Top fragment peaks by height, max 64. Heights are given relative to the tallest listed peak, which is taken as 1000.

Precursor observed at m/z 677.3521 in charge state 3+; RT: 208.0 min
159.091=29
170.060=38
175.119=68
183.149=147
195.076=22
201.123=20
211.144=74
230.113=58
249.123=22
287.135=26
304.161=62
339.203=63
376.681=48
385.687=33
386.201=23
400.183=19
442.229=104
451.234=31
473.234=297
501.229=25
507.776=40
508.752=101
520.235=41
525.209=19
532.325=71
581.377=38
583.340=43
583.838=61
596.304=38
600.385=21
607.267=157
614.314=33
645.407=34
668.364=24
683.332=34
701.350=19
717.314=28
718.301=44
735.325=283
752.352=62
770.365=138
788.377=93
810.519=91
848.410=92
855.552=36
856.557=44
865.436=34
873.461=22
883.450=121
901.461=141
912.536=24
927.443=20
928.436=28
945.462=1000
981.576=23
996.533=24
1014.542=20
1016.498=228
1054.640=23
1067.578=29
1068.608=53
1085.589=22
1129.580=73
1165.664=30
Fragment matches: 175.119 = y1, 183.149 = internal-PI-CO, 201.123 = internal-LS, 211.144 = internal-PI, 230.113 = b2, 287.135 = b3, 304.161 = y2, 339.203 = internal-PIQ, 386.201 = b4, 400.183 = internal-QGVD, 473.234 = y8(2+), 501.229 = b5, 508.752 = y9(2+), 520.235 = y4, 596.304 = b6-H2O, 607.267 = y5, 614.314 = b6, 683.332 = b7-H2O, 701.350 = b7, 717.314 = y6-H2O, 718.301 = y6-NH3, 735.325 = y6, 770.365 = b8-H2O, 788.377 = b8, 848.410 = y7, 873.461 = a9, 883.450 = b9-H2O, 901.461 = b9, 927.443 = y8-H2O, 928.436 = y8-NH3, 945.462 = y8, 996.533 = b10-H2O, 1014.542 = b10, 1016.498 = y9, 1067.578 = b11-H2O, 1085.589 = b11, 1129.580 = y10
Call: TQGVDLSSLLAPIQSSEER
Assignment confidence: 99%
Also possible: none
Modifications: none | Chemical formula: C85H144N24O33 | Precursor mass error: +0.8 ppm | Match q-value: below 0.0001 | Neutral mass: 2029.034 Da

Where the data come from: Peptides were generated by digestion with trypsin. These are HCD spectra acquired on Q Exactive.